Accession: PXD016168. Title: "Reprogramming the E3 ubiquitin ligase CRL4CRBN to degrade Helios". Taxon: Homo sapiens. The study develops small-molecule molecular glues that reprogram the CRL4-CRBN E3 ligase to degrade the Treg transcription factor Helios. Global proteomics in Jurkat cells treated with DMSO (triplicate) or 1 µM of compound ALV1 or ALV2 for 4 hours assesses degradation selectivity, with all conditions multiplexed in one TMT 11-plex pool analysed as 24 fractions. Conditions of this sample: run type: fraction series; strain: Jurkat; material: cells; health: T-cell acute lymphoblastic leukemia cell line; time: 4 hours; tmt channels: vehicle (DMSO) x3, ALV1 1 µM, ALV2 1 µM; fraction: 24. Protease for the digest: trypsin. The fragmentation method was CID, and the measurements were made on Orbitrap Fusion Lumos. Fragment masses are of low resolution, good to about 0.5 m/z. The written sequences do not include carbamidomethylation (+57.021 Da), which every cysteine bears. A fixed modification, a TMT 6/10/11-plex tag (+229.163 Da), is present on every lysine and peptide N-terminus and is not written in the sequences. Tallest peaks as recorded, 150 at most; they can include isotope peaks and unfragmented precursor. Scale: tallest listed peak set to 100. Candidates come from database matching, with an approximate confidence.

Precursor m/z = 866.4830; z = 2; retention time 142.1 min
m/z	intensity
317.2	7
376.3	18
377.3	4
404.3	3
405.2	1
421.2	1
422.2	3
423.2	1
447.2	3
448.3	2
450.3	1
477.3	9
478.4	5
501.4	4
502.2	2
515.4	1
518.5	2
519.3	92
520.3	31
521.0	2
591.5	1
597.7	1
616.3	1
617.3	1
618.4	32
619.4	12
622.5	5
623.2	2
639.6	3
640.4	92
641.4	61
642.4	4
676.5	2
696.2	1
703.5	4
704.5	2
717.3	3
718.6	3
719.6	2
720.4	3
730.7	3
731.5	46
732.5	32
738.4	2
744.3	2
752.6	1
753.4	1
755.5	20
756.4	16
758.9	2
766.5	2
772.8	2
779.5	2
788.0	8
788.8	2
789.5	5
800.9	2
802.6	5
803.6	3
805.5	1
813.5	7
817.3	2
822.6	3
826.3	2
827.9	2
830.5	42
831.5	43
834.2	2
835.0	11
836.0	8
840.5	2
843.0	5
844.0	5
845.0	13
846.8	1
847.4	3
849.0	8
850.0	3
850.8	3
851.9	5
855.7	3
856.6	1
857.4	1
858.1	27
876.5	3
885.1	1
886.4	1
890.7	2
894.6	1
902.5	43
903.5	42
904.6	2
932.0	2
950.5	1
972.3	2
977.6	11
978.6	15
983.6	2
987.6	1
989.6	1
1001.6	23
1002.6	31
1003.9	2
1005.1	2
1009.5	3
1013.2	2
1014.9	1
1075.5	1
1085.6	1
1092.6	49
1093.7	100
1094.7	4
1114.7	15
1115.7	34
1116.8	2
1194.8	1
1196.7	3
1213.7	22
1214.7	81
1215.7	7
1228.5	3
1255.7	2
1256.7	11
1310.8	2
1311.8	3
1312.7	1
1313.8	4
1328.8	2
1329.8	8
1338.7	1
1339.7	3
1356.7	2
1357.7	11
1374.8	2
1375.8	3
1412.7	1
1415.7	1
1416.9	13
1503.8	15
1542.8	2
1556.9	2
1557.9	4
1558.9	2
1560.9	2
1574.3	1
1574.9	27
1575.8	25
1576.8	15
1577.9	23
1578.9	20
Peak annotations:
- 477.3: y(2)+ +TK
- 640.4: y(3)+ +Y
- 755.5: y(4)+ +D
- 902.5: y(5)+ +F
- 1001.6: y(6)+ +V
- 1114.7: y(7)+ +L
- 1213.7: y(8)+ +V
- 317.2: b(1)+ +S
- 404.3: b(2)+ +S
- 519.3: b(3)+ +D
- 618.4: b(4)+ +V
- 731.5: b(5)+ +L
- 830.5: b(6)+ +V
- 977.6: b(7)+ +F
- 1092.6: b(8)+ +D
- 1255.7: b(9)+ +Y
- 622.5: y(3)-H2O+
- 738.4: y(4)-NH3+
- 1196.7: y(8)-NH3+
- 1311.8: y(9)-NH3+
- 703.5: a(5)+
- 376.3: y(1)+ or a(2)+
- 520.3: b(3)+ iso1
- 619.4: b(4)+ iso1
- 1312.7: y(9)-NH3+ iso1
Likeliest peptide: SSDVLVFDYTK (99%)
PTMs: only the fixed ones; Chemical formula: C74[13C]8H128N14[15N]2O24; Error: +1.0 ppm; Matched intensity: 39%; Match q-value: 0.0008; Measured neutral mass: 1730.951 Da; Order taken from the database: T10-K11